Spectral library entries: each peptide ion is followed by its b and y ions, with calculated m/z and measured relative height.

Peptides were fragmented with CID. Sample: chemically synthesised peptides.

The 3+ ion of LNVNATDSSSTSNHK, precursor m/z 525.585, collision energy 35
[
147.1128|1 "y1"
228.1343|14 "b2"
243.1270|1 "y4 2+"
284.1717|1 "y2"
327.2027|5 "b3"
337.1668|1 "y6 2+"
380.6828|1 "y7 2+"
398.2146|1 "y3"
424.1989|10 "y8 2+"
441.2456|2 "b4"
481.7123|2 "y9 2+"
485.2467|2 "y4"
512.2827|1 "b5"
532.2361|4 "y10 2+"
567.7547|16 "y11 2+"
586.2944|1 "y5"
613.3304|1 "b6"
624.7762|31 "y12 2+"
673.3264|3 "y6"
674.3104|100 "y13 2+"
714.8211|3 "b14 2+"
728.3574|2 "b7"
731.3318|15 "y14 2+"
760.3584|1 "y7"
815.3893|1 "b8"
847.3904|1 "y8"
902.4214|1 "b9"
962.4174|1 "y9"
989.4534|1 "b10"
1063.4651|1 "y10"
1090.5011|1 "b11"
1134.5022|1 "y11"
1248.5450|1 "y12"
1291.5760|1 "b13"
]

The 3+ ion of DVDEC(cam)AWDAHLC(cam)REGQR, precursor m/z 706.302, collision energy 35
[
215.1026|3 "b2"
245.1244|2 "y4 2+"
323.1750|1 "y5 2+"
330.1296|4 "b3"
360.1990|1 "y3"
403.1903|1 "y6 2+"
459.1722|5 "b4"
459.7323|5 "y7 2+"
489.2416|1 "y4"
528.2618|4 "y8 2+"
563.7803|16 "y9 2+"
600.2247|1 "b10 2+"
619.2028|2 "b5"
621.2938|9 "y10 2+"
690.2399|2 "b6"
714.3335|8 "y11 2+"
736.7821|1 "b12 2+"
749.8521|19 "y12 2+"
829.8674|34 "y13 2+"
876.3193|1 "b7"
879.3539|1 "b14 2+"
894.3887|24 "y14 2+"
907.8647|1 "b15 2+"
918.4574|1 "y7"
951.9022|100 "y15 2+"
991.3462|1 "b8"
1062.3833|1 "b9"
1126.5535|1 "y9"
1199.4423|1 "b10"
1312.5262|1 "b11"
1472.5569|1 "b12"
]

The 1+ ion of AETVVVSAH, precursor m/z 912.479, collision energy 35
[
302.1347|5 "b3"
314.1459|71 "y3"
401.2031|17 "b4"
413.2143|100 "y4"
500.2715|40 "b5"
512.2827|49 "y5"
599.3399|31 "b6"
611.3511|16 "y6"
686.3719|31 "b7"
712.3988|77 "y7"
757.4091|46 "b8"
841.4414|1 "y8"
]

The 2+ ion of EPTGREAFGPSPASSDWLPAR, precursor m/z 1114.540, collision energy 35
[
343.2088|2 "y3"
385.1718|1 "b4"
456.2929|1 "y4"
541.2729|1 "b5"
550.2802|1 "y10 2+"
565.2673|1 "b11 2+"
593.7962|1 "y11 2+"
642.3226|57 "y12 2+"
642.3722|57 "y5"
649.3122|1 "b13 2+"
670.3155|1 "b6"
736.3442|1 "b15 2+"
741.3526|1 "b7"
744.3675|1 "y14 2+"
757.3992|2 "y6"
844.4073|1 "y16 2+"
844.4312|1 "y7"
886.8973|1 "b17 2+"
888.4210|1 "b8"
922.4579|2 "y17 2+"
931.4632|1 "y8"
945.4424|1 "b9"
950.9686|3 "y18 2+"
991.9658|1 "b19 2+"
1001.4925|12 "y19 2+"
1002.5003|1 "y9"
1042.4952|2 "b10"
1050.0189|100 "y20 2+"
1099.5531|5 "y10"
1129.5272|1 "b11"
1186.5851|1 "y11"
1226.5801|1 "b12"
1283.6378|4 "y12"
1297.6172|1 "b13"
1340.6593|7 "y13"
1384.6492|1 "b14"
1471.6812|1 "b15"
1487.7278|3 "y14"
1558.7649|5 "y15"
1586.7081|32 "b16"
1687.8075|2 "y16"
1772.7875|1 "b17"
1885.8715|2 "b18"
1900.9301|1 "y18"
]

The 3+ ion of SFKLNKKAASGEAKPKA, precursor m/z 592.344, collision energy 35
[
182.1050|1 "b3 2+"
218.1499|3 "y2"
222.1525|1 "y4 2+"
235.1077|3 "b2"
315.2027|24 "y3"
322.1923|1 "y6 2+"
363.2027|5 "b3"
394.2191|3 "y8 2+"
423.7634|25 "b7 2+"
429.7376|4 "y9 2+"
443.2976|5 "y4"
459.2820|25 "b8 2+"
465.2562|6 "y10 2+"
476.2867|21 "b4"
494.8005|48 "b9 2+"
514.3348|100 "y5"
529.3036|22 "y11 2+"
538.3166|26 "b10 2+"
566.8273|10 "b11 2+"
593.3511|1 "y12 2+"
631.3486|22 "b12 2+"
643.3774|6 "y6"
650.3726|34 "y13 2+"
666.8671|19 "b13 2+"
700.3988|26 "y7"
706.9146|79 "y14 2+"
718.4246|11 "b6"
730.9146|57 "b14 2+"
770.9621|56 "y15 2+"
779.4410|7 "b15 2+"
787.4308|32 "y8"
844.4963|1 "y16 2+"
846.5196|4 "b7"
858.4680|22 "y9"
917.5567|2 "b8"
929.5051|22 "y10"
988.5938|2 "b9"
1057.6000|3 "y11"
1075.6259|1 "b10"
1132.6473|1 "b11"
1185.6949|1 "y12"
1261.6899|2 "b12"
1332.7271|1 "b13"
]

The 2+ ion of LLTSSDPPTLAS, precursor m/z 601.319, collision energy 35
[
177.0870|4 "y2"
227.1754|22 "b2"
290.1711|3 "y3"
328.2231|14 "b3"
391.2187|9 "y4"
415.2551|10 "b4"
488.2715|27 "y5"
502.2871|13 "b5"
585.3243|100 "y6"
617.3141|95 "b6"
700.3512|10 "y7"
714.3668|5 "b7"
787.3832|11 "y8"
811.4196|3 "b8"
874.4153|14 "y9"
912.4673|1 "b9"
975.4630|33 "y10"
1025.5514|18 "b10"
1088.5470|1 "y11"
1096.5885|1 "b11"
]